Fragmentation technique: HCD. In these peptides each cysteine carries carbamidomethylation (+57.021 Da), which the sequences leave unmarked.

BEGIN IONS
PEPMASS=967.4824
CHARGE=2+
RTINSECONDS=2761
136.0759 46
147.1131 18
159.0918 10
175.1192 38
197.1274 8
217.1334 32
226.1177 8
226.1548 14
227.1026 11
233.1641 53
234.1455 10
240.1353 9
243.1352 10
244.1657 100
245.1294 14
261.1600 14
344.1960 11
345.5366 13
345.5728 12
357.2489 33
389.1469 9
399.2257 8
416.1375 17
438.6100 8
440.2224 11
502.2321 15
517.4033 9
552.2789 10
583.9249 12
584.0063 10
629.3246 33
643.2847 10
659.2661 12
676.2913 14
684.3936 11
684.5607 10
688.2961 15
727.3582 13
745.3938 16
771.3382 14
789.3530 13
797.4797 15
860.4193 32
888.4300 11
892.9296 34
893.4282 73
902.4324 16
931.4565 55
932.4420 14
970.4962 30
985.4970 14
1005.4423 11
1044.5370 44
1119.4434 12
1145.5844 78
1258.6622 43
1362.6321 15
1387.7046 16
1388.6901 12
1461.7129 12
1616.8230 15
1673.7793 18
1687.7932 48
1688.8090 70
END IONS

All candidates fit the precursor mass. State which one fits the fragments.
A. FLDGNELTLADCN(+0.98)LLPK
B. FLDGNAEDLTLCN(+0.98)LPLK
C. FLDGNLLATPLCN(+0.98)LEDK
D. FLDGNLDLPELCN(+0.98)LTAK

A, FLDGNELTLADCN(+0.98)LLPK. Matches among the b and y ions: 13 for A, 6 for B, 4 for C and 6 for D.

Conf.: very high
What each peak is: 244.1657: y2, 1145.5844: y10, 931.4565: y8, 233.1641: a2, 1044.5370: y9, 1258.6622: y11, 357.2489: y3, 860.4193: y7, 147.1131: y1, 1673.7793: y15, 416.1375: DGNE internal, 745.3938: y6, 1387.7046: y12, 502.2321: CN(+0.98)LL internal, 261.1600: b2, 226.1548: y2-H2O, 676.2913: b6, 985.4970: b9-H2O, 659.2661: b6-NH3, 389.1469: CN(+0.98)L internal